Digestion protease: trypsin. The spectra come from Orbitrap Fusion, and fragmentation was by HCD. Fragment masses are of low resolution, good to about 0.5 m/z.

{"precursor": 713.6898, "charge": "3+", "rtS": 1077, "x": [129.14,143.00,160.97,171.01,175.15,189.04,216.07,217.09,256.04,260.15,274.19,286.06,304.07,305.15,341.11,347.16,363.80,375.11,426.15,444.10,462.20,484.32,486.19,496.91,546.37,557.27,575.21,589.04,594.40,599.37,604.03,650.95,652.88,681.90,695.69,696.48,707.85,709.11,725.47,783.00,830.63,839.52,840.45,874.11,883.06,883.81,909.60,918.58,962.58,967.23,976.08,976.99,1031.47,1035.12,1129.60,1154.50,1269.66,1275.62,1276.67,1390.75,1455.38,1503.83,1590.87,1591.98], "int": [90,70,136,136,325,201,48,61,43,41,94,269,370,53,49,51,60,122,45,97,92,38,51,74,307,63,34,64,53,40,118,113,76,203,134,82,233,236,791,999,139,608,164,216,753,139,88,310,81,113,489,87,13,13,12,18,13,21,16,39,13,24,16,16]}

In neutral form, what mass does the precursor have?
The value is 2138.048 Da, the product of (m/z − 1.00728) and 3.

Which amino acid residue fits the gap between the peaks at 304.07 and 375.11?
A gap of 71.04 fits alanine (A), residue mass 71.04.

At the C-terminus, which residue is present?
R (arginine).

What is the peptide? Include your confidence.
STDASLDSGVDVHEARPARR
ID confidence: firm, 99%

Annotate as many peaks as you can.
a2+ 160.97, b2-H2O+ 171.01, y1+ 175.15, b2+ 189.04, b3-H2O+ 286.06, b3+ 304.07, a4+ 347.16, y6++ 363.80, b4+ 375.11, b5-H2O+ 444.10, b5+ 462.20, y8++ 496.91, y9++ 546.37, b6-H2O+ 557.27, b6+ 575.21, y16+++ 589.04, y10++ 604.03, y18+++ 650.95, y12++ 681.90, y13++ 725.47, y14++ 783.00, y15-H2O++ 830.63, y15++ 839.52, y16-H2O++ 874.11, y16++ 883.06, y17-H2O++ 909.60, y17++ 918.58, y18-H2O++ 967.23, y18++ 976.08

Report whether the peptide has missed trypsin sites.
Missed cleavage count: 1; located after R19.